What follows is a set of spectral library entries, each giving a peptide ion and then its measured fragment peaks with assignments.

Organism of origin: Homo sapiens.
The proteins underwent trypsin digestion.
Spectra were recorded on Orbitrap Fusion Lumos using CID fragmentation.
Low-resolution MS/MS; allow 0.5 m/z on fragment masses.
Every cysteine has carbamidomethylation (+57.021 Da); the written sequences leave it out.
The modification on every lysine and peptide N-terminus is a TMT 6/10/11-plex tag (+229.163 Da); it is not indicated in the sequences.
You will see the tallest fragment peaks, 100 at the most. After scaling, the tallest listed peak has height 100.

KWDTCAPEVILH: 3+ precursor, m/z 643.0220
  269.20/6 y2
  326.23/1
  382.24/2 y3
  444.83/19 b3²⁺
  481.32/2 y4
  482.87/1
  495.24/1
  516.00/2
  552.63/2
  553.67/1
  575.37/2 b5²⁺
  596.93/1
  610.92/13 b6²⁺
  627.78/3
  631.32/1
  637.07/1
  707.44/1 y6
  709.90/2
  724.00/36 b8²⁺
  759.43/5
  764.37/1
  772.93/1
  773.53/76 b2 or b9²⁺
  816.06/4
  821.07/2
  829.39/1
  830.08/100 b10²⁺
  872.57/2
  877.55/1
  885.23/3
  886.61/69 b11²⁺
  888.54/3 b3
  1039.63/4 y9
  1220.70/3 b6
How sure: 99%

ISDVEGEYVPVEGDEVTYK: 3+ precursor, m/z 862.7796
  326.26/6
  376.31/28 y1
  377.31/4 y1 isotope
  383.22/1
  480.24/3
  480.92/3
  498.17/2
  521.41/2
  539.40/38 y2
  540.43/9 y2 isotope
  553.26/1
  562.06/27 b8²⁺
  585.82/6
  597.32/2
  610.31/1
  611.58/41 b9²⁺
  622.54/3 y3-H2O
  627.32/10
  628.24/5
  640.39/36 y3
  641.42/14 y3 isotope
  644.40/2
  674.65/11 y10-H2O²⁺
  683.68/100 y10²⁺
  684.65/6
  709.58/2
  723.97/1
  726.41/14
  727.49/6
  733.28/9 y11²⁺
  739.48/10 y4
  740.58/2 y4 isotope
  744.40/2
  773.55/9 b5
  774.66/4 b5 isotope
  786.91/1
  809.33/6
  810.46/2
  811.63/1
  814.80/2
  825.58/2
  827.42/17
  828.45/6
  830.64/3 b6
  831.68/2 b6 isotope
  837.87/1
  838.76/2
  842.25/4
  851.45/2
  869.66/1
  878.10/1
  920.51/2
  924.72/5 b15²⁺
  927.31/3
  959.61/23 b7
  960.52/12 b7 isotope
  961.35/2
  965.76/2
  972.53/3
  973.41/2
  974.47/29 b16²⁺
  975.55/2
  983.67/6 y6
  984.71/3 y6 isotope
  992.20/2
  1011.05/1
  1016.04/6
  1019.65/2
  1022.47/2
  1024.48/4 b17²⁺
  1025.09/24
  1030.43/1
  1040.62/11 y7
  1041.68/10 y7 isotope
  1061.01/1
  1072.56/1
  1084.52/1
  1097.60/89
  1099.08/3
  1106.57/4
  1122.65/19 b8 or y18²⁺
  1123.66/12
  1169.60/5 y8
  1170.69/3 y8 isotope
  1221.69/91 b9
  1222.69/80 b9 isotope
  1223.69/7
  1294.22/1
  1347.66/3
  1348.52/2
  1364.97/1
  1365.82/31 y10
  1366.77/34
  1367.77/3
  1417.76/4 b11
  1418.78/5 b11 isotope
  1464.77/2
  1465.82/1
  1546.89/2 b12
  1548.01/2 b12 isotope
How sure: 99%

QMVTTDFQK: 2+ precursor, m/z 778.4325
  230.28/8
  330.26/8 a1
  331.22/3
  332.29/3
  358.31/19 b1
  359.22/5
  360.30/2
  376.34/15 y1
  446.34/10
  447.30/11
  461.36/4 a2
  472.38/4 b2-NH3
  473.35/4
  487.31/2
  489.34/27 b2
  490.20/2 b2 isotope
  504.37/7 y2
  507.97/1
  559.42/3
  560.36/16 a3
  565.40/10
  566.39/19
  570.50/1
  576.43/3
  577.39/2
  578.42/4
  588.39/29 b3
  589.70/5
  606.40/2
  628.46/4
  637.41/2
  645.41/3
  649.43/2
  650.48/2
  651.47/76 y3
  652.57/2 y3 isotope
  661.46/2 a4
  663.53/2
  664.40/23
  665.47/100
  671.48/2 b4-H2O
  689.49/13 b4
  699.39/2
  700.17/4
  701.31/4
  724.87/4
  728.46/2
  729.52/3
  731.58/2
  732.47/16
  734.47/5
  742.47/5
  745.60/3
  746.46/17
  747.53/5
  748.58/3
  749.55/3
  750.54/27
  751.45/3
  754.35/2
  755.57/4
  756.50/16
  757.51/18
  758.43/2
  760.52/19
  761.65/4
  762.48/5 a5
  763.52/3
  766.50/10 y4
  769.74/31 precursor-H2O²⁺
  790.52/3 b5
  849.60/2
  853.51/2
  867.58/14 y5
  887.62/3 b6-H2O
  904.84/2
  905.59/73 b6
  919.59/2
  967.81/2
  968.63/41 y6
  969.66/2 y6 isotope
  1024.60/2 a7
  1052.62/8 b7
  1067.65/22 y7
  1088.74/2
  1089.76/2
  1152.61/2
  1180.70/13 b8
  1181.72/2
  1198.79/36 y8
  1309.74/3
  1326.76/12
  1380.78/3
  1381.80/2
  1383.76/3
  1397.81/20
  1398.81/23
  1399.83/12
  1400.86/14
  1401.83/16
How sure: 99%